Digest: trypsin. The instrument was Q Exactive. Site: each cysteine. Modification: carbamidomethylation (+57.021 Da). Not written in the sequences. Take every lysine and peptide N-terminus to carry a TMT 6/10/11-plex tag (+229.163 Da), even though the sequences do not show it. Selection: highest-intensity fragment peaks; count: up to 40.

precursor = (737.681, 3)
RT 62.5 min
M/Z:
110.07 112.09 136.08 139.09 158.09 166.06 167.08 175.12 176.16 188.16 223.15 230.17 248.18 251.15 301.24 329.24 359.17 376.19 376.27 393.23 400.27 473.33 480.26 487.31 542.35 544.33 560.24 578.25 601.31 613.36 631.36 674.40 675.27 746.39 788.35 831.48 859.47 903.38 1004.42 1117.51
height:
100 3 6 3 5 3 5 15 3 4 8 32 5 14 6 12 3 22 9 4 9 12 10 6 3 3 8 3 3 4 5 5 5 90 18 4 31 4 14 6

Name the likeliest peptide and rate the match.
1. VASGSDLHLTDIDS(+79.97)DSNR (fairly high, 90%)

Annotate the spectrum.
immonium H (110.07), b6 (746.39), whole tag (230.17), b7 (859.47), y3 (376.19), y7-H3PO4 (788.35), y1 (175.12), LH internal (251.15), y9-H3PO4 (1004.42), b1 (329.24), b2 (400.27), LH-CO internal (223.15), y5-H3PO4 (560.24), y10-H3PO4 (1117.51), a1 (301.24), b3 (487.31), b5 (631.36), y1-NH3 (158.09), y6-H3PO4 (675.27), y8-H3PO4 (903.38), a7 (831.48), b4 (544.33), immonium R-NH3 (112.09), y3-NH3 (359.17)

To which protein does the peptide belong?
Unconventional myosin-XVIIIa (MYO18A, Q92614), residues 70 to 87.